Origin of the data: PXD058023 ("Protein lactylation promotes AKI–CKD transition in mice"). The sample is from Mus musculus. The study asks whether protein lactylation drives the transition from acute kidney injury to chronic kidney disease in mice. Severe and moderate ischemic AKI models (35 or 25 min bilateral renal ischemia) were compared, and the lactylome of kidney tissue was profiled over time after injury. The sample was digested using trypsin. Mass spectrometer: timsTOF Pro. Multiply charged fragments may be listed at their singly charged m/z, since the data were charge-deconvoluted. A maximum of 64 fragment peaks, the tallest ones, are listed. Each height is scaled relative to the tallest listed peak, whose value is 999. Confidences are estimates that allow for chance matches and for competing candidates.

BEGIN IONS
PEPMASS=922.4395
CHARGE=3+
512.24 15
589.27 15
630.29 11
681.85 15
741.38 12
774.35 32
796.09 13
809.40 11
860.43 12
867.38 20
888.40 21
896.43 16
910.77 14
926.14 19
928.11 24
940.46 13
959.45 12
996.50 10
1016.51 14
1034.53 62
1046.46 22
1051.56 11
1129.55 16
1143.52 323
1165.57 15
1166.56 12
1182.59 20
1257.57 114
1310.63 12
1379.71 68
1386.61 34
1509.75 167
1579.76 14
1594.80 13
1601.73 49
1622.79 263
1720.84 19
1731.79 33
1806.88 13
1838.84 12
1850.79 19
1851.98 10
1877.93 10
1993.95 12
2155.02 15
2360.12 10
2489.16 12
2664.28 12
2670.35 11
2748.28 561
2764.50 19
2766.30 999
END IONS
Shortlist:
1. ILYHSSFSVMK[hydroxyisobutyryl]ENPSANYTTMMK (confidence 90%)
Mods: hydroxyisobutyrylation on K11
Bond coverage: 11 of 22
Organism: Mus musculus
Annotated peaks:
774.35: y6
888.40: y7
1046.46: y9
1143.52: y10
1257.57: y11
1386.61: y12
1731.79: y14
959.45: y16++
1034.53: b9
1165.57: b10
1379.71: b11
1622.79: b13
860.43: b14++
1806.88: b15
1877.93: b16
996.50: b17++
2155.02: b18
1016.51: b9-H2O
681.85: b11-NH3++
1594.80: a13
589.27: int. MK[hydroxyisobutyryl]EN